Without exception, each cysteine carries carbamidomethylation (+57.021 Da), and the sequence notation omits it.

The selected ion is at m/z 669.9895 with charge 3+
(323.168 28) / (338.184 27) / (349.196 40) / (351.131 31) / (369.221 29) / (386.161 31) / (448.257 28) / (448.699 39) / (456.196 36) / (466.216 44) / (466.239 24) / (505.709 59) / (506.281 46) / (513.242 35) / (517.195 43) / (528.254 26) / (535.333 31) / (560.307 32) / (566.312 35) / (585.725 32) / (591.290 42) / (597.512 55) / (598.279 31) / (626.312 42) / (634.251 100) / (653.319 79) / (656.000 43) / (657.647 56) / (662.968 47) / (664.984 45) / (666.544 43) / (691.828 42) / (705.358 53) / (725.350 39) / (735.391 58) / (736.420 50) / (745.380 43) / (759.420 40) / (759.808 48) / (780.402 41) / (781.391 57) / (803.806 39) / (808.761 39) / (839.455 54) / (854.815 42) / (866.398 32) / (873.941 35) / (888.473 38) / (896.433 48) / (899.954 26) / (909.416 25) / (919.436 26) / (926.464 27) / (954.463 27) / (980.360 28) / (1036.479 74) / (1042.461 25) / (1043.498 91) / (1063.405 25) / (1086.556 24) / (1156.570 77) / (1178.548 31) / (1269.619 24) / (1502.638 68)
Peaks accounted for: y2 +YR at 338.184 | y4 +GA at 466.239 | y7 +NTV at 780.402 | b7 at 725.350 | y9-NH3++ at 513.242
Matches: {"AGHFPNTQLFDNTVGAYR": 0.60, "something unlisted": 0.40}
Measured neutral mass: 2006.947 Da

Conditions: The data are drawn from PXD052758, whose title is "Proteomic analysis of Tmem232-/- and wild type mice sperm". In terms of species, the sample is from Mus musculus. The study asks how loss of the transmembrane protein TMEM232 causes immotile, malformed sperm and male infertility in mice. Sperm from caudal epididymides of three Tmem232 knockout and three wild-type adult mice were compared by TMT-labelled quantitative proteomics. Protease: trypsin. What were the spectra measured on? timsTOF Pro. Charge deconvolution was applied to those fragments whose charge was readable.